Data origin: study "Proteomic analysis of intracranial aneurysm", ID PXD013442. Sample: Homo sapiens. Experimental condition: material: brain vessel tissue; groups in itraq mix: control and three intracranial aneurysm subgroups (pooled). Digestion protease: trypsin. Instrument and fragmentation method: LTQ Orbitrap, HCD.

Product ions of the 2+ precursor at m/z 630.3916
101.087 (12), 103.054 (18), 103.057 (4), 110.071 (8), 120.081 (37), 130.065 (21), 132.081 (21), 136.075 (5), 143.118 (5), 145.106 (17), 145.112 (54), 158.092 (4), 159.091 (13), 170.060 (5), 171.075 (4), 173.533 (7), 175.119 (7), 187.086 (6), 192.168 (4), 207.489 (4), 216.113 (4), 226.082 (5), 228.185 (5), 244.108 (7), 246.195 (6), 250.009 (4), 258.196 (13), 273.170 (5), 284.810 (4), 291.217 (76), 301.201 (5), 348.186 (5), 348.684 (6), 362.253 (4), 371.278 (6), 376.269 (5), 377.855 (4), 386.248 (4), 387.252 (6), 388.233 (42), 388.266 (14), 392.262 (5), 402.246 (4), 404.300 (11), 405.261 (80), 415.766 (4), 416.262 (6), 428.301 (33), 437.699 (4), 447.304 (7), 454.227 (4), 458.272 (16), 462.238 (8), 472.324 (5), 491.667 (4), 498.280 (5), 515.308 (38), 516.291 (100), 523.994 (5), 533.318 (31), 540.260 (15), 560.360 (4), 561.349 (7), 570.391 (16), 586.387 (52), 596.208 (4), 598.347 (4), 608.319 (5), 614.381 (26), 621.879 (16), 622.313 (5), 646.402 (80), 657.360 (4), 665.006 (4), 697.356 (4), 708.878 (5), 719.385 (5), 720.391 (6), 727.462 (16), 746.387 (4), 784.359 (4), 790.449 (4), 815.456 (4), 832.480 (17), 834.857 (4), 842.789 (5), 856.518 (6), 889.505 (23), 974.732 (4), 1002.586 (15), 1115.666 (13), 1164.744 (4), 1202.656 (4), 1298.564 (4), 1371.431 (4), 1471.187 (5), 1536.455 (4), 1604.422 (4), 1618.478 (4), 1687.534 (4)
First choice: [iTRAQ4plex]-LLGWIQNK[iTRAQ4plex]
Chance of being right: 0.99
Formula: C54[13C]6H98N14[15N]2O13; Theoretical neutral mass: 1258.7641 Da; Error: +3.6 ppm; Matched intensity: 55%; Cleavages seen: 7 of 7; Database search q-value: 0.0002; Observed mass: 1258.769 Da
Fragment assignments: 159.09 is imm. W, 216.11 is int. GW-CO, 244.11 is int. GW, 258.20 is b(1), 291.22 is y(1), 371.28 is b(2), 387.25 is y(2)-H2O, 388.23 is y(2)-NH3, 405.26 is y(2), 428.30 is b(3), 515.31 is y(3)-H2O, 516.29 is y(3)-NH3, 533.32 is y(3), 586.39 is a(4), 614.38 is b(4), 621.88 is precursor-NH3++, 646.40 is y(4), 727.46 is b(5), 815.46 is y(5)-NH3, 832.48 is y(5), 889.51 is y(6), 1002.59 is y(7)